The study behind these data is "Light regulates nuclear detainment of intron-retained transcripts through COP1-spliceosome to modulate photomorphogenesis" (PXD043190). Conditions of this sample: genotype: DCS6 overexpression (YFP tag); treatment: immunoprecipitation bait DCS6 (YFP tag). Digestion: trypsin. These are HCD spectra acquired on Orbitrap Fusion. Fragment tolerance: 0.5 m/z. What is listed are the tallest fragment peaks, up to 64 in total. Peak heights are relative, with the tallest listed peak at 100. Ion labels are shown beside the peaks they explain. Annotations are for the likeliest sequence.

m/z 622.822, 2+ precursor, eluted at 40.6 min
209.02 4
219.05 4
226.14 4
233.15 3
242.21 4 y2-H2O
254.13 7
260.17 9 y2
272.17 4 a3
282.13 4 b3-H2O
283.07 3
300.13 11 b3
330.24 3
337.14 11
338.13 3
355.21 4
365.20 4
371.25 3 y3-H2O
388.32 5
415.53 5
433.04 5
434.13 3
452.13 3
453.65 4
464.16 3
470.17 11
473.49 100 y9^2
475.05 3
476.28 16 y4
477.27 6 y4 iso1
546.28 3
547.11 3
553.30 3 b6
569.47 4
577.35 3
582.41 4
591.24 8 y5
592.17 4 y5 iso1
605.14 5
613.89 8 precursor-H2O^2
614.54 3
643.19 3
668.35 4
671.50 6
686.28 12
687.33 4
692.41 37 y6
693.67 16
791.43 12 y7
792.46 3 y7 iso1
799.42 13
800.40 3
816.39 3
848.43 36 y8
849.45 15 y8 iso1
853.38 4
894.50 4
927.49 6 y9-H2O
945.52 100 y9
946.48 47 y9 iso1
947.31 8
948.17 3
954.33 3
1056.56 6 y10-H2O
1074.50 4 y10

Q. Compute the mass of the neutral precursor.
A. A neutral mass of 1243.629 Da follows from (m/z − 1.00728) × 2.

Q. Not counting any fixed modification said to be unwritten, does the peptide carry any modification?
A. None.

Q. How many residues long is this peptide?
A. It contains 12 residues.

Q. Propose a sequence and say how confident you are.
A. GLEPGVTDSEIK - confident, 99%

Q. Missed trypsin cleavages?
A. Zero.

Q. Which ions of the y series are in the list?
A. y2, y4, y5, y6, y7, y8, y9 and y10.